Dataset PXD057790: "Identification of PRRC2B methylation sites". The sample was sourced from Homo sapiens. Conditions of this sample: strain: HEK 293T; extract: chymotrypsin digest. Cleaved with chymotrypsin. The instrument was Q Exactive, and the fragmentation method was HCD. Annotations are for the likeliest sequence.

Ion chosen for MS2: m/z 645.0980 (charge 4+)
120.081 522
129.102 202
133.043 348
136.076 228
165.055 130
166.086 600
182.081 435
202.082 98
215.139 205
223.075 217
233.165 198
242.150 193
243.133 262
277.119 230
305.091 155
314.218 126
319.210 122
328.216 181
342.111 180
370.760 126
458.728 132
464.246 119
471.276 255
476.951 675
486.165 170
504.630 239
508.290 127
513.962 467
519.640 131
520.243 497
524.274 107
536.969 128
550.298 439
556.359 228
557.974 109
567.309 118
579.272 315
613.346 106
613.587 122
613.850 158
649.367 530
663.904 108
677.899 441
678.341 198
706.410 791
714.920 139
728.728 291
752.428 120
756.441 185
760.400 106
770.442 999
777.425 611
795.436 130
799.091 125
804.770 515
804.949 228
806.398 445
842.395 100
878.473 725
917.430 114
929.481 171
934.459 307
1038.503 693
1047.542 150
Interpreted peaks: y(1) at 166.086, y(4) at 550.298, y(5) at 649.367, y(6) at 777.425, y(7) at 878.473, y(8) at 1038.503, b(5) at 556.359, b(6)++ at 328.216, b(13)++ at 677.899, b(14)++ at 706.410, b(14)+++ at 471.276, b(15)++ at 770.442, b(15)+++ at 513.962, b(16)+++ at 567.309, b(20)+++ at 728.728, b(22)+++ at 804.770, y(2)-H2O at 277.119, y(6)-NH3 at 760.400, b(6)-H2O++ at 319.210, imm. F at 120.081, imm. C(cam) at 133.043
Suggested sequence: ARVTKVLGRTGSQGQC[+57.0215]TQVRVEF
Certainty: confident, 99%
Mods: carbamidomethylation on C16 | Precursor mass error: +0.9 ppm | Explained intensity: 52% | Cleavages seen: 11 of 22 | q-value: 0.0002 | Taxon: Homo sapiens | Order not fixed by the main ion series: A1-K5, L7-Q13, V21-E22